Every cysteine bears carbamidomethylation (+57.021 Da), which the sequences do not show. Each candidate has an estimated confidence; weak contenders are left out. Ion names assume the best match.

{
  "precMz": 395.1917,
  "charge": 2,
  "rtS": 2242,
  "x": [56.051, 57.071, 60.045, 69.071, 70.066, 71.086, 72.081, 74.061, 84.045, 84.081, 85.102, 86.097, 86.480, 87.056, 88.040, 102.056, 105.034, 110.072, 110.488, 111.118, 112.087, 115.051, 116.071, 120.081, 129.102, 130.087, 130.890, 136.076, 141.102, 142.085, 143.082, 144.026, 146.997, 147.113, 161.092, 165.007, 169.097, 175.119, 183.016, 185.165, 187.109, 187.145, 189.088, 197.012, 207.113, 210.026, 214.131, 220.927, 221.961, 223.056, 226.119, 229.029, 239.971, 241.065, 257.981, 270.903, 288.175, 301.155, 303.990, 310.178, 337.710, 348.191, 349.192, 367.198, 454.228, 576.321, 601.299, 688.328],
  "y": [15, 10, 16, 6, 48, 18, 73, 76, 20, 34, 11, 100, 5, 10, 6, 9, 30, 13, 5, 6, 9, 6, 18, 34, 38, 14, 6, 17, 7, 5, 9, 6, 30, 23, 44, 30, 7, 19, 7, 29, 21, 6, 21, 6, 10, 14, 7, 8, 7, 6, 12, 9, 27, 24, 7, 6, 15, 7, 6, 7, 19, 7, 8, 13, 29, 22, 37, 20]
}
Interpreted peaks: 74.061 [a1] | 161.092 [a2] | 129.102 [y1-H2O] | 601.299 [y5] | 84.081 [imm. K-NH3] | 120.081 [imm. F] | 454.228 [y4] | 147.113 [y1] | 189.088 [b2] | 688.328 [y6] | 136.076 [imm. Y] | 60.045 [imm. S] | 130.087 [y1-NH3] | 367.198 [y3] | 310.178 [y2] | 301.155 [y5++]
Call: TSFSGYK - very strong
Chemical formula: C36H52N8O12; Calculated mass: 788.3705 Da; Error: -2.1 ppm; Share of listed intensity explained: 34%; Backbone bonds with an ion: 6 of 6; Neutral mass: 788.369 Da

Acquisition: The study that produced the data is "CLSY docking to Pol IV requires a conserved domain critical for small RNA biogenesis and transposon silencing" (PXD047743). The specimen is from Arabidopsis thaliana. The digestion used trypsin. Acquired on Q Exactive.